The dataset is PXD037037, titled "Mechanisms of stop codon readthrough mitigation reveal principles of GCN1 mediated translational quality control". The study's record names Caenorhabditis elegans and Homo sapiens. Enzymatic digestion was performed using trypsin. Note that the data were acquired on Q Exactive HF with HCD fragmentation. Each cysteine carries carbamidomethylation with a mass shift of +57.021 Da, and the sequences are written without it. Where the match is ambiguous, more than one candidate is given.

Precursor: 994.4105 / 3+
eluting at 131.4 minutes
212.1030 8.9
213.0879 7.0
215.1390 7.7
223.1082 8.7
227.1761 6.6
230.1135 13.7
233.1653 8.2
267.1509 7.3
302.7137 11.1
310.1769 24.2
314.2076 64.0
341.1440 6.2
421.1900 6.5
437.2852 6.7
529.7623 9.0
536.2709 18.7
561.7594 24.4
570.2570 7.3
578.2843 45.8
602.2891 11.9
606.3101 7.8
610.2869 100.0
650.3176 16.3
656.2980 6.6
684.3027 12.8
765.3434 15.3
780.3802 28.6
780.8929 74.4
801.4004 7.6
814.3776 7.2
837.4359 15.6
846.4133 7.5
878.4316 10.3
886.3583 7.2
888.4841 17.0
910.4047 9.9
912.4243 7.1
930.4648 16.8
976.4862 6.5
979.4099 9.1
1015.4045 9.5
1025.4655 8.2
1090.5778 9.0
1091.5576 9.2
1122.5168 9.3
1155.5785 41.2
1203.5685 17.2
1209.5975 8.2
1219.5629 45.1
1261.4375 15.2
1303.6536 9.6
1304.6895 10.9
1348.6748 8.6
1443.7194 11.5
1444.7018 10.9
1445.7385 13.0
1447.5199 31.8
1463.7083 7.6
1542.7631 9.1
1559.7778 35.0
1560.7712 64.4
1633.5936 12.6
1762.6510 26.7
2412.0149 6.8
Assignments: y10^2+ 610.29, y10-CH4SO^2+ 578.28, y10 1219.56, b12 1447.52, b14 1762.65, y9^2+ 561.76, y2 310.18, y4 536.27, y5 650.32, y6 765.34, int PPM(+15.99)IDN 684.30, b13 1633.59, y7 878.43, b8 1015.40, y9 1122.52, y9-CH4SO^2+ 529.76, y8 1025.47, int PPM(+15.99)ID 570.26, b7 886.36, b5 656.30, int NPE 341.14
Likeliest peptide: KPEDWDDEMDGEWEPPM(+15.99)IDNPEYK 0.99
Molecular formula: C130H181N29O48S2
Calculated mass: 2980.2055 Da
Precursor error: +1.4 ppm
Share of listed intensity explained: 40%
Bonds covered: 13 of 23
Source protein: Calreticulin (crt-1, P27798)
Location: 244-267
Taxon: Caenorhabditis elegans
Residues the ladder does not order: K1-W5, M9-E12, P21-E22, Y23-K24